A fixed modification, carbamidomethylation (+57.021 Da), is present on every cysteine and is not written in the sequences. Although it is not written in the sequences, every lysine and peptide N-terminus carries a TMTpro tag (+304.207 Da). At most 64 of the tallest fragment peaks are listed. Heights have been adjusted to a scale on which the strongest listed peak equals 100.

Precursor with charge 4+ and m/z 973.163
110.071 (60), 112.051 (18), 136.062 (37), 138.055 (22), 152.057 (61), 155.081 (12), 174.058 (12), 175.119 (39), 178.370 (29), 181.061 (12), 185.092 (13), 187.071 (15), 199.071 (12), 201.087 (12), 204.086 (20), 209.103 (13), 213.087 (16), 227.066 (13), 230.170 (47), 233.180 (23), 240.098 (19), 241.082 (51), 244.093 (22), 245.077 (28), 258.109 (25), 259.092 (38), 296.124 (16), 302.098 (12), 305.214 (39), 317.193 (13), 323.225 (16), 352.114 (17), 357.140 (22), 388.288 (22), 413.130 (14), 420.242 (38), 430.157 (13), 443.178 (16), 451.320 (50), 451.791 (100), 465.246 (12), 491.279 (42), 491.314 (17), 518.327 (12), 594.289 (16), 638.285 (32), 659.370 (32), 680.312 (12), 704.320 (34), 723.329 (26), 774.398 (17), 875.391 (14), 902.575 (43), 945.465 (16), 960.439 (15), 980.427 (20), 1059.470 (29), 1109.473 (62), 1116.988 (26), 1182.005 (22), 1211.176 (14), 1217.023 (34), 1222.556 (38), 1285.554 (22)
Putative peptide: CEEQEELHAEDS[Phospho]EGLTTQWREEDEEEAAR
P(correct): 95%
Close rivals: none close
PTMs: phosphorylation on S12
Formula: C149[13C]7H239N42[15N]2O68PS
Calculated mass: 3888.6230 Da
Share of listed intensity explained: 31%
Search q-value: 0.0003
Source protein: Lymphocyte-specific protein 1 (Lsp1, P19973)
Residues: 10-38
Residues whose order the peaks leave open: Q4-E5, A9-E13, G14-L15, T16-D23
Marked peaks: 175.119 = y1 | 317.193 = y3 | 704.320 = y6 | 875.391 = y14++ | 960.439 = y16++ | 465.246 = b1 | 594.289 = b2 | 723.329 = b3 | 980.427 = b5 | 1109.473 = b6 | 1222.556 = b7 | 680.312 = b8++ | 1059.470 = y18-H3PO4++ | 1116.988 = y19-H3PO4++ | 1217.023 = y21-H3PO4++ | 1285.554 = y22-H3PO4++ | 110.071 = immonium H | 305.214 = cleaved tag

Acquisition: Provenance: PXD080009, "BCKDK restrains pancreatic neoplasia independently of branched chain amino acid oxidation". Source species: Mus musculus. The peptides come from proteins digested with trypsin. The mass spectrometer used was Orbitrap Fusion Lumos, with HCD as the fragmentation method.